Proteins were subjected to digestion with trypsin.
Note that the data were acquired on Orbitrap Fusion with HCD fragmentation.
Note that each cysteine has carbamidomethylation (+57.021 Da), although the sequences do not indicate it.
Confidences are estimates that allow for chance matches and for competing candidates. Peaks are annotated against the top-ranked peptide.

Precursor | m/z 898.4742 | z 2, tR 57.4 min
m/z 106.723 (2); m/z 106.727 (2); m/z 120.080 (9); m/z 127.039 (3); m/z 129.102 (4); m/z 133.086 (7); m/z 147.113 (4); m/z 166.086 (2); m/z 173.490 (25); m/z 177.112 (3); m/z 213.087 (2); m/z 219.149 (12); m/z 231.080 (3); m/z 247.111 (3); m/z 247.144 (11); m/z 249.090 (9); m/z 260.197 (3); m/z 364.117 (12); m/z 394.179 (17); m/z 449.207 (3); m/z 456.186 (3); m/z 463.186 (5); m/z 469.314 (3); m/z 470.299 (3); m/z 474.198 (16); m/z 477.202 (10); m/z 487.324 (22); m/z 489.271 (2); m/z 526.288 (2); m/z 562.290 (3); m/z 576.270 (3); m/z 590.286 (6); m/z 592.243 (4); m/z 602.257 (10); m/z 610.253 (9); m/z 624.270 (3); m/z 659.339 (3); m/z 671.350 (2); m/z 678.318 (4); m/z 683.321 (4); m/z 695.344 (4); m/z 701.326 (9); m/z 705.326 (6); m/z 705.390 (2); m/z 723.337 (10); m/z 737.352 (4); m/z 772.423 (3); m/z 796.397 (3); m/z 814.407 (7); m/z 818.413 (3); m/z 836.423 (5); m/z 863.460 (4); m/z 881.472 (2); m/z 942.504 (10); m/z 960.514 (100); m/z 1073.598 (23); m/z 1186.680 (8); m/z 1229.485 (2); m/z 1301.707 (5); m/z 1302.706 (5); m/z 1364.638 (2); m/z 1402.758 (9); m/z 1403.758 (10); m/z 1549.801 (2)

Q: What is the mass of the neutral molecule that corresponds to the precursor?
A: Applying (m/z − 1.00728) × 2 yields 1794.934 Da.

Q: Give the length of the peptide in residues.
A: Number of residues: 15.

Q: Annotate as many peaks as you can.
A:
y1	147.113
y2	260.197
y4	487.324
y5	705.390
y7	863.460
y8	960.514
y9	1073.598
y10	1186.680
y11	1301.707
y12	1402.758
y13	1549.801
b2	247.144
b3	394.179
b5	610.253
b6	723.337
b7	836.423
y1-H2O	129.102
y4-H2O	469.314
y4-NH3	470.299
y8-H2O	942.504
b5-H2O	592.243
b6-CH4SO	659.339
b6-H2O	705.326
b7-CH4SO	772.423
b7-H2O	818.413
a2	219.149
a6	695.344
internal-M(+15.99)T-H2O	231.080
internal-VM(+15.99)	247.111
internal-M(+15.99)T	249.090
internal-M(+15.99)TD	364.117
internal-VM(+15.99)TD	463.186
internal-PGTW(+31.99)	474.198
internal-M(+15.99)TDL	477.202
internal-PGTW(+31.99)Q	602.257
internal-PGTW(+31.99)QV	701.326
imm(F)	120.080
y11 isotope	1302.706
y12 isotope	1403.758

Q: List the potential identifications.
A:
1) FVM(+15.99)TDLLPGTW(+31.99)QVLK: strong

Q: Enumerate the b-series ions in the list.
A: b2, b3, b5, b6 and b7.

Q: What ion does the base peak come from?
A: m/z 960.514, ion y8, the last 8 residues (PGTWQVLK), charge 1+.